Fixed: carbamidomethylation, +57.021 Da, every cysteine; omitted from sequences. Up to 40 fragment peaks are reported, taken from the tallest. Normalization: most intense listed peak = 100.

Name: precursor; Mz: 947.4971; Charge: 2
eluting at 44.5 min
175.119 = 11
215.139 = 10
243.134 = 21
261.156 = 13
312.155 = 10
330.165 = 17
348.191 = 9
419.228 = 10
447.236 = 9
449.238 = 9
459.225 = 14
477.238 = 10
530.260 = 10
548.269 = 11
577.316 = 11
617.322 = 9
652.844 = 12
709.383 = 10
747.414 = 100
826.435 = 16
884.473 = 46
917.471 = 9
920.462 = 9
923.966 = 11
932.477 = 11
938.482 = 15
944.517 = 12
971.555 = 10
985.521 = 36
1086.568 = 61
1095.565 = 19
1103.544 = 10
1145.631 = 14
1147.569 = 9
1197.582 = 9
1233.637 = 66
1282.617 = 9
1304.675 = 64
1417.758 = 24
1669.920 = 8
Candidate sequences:
  LESFLAFTTHPSQFLR: 99%
Modified residues: none | Chemical formula: C89H132N22O24 | Precursor mass error: +0.6 ppm | Explained intensity: 74% | Backbone bonds with an ion: 10 of 15 | Protein match: Exportin-5 (XPO5, Q9HAV4) | Residues: 353-368 | Observed mass: 1892.980 Da
Annotation:
mz,ion
175.119,y1
215.139,a2
243.134,b2
312.155,b3-H2O
330.165,b3
348.191,internal-SFL
419.228,internal-SFLA
449.238,a4
459.225,b4-H2O
477.238,b4
617.322,y10^2
652.844,y11^2
709.383,y12^2
747.414,y6
826.435,y14^2
884.473,y7
985.521,y8
1086.568,y9
1147.569,b10
1233.637,y10
1304.675,y11
1417.758,y12

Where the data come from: This one is from Homo sapiens. Sample conditions: run type: fraction series; strain: Hep3B; material: cells; health: hepatocellular carcinoma; method: Q Exactive, data-dependent LC-MS/MS; fraction: fraction 19. Fragmentation = HCD.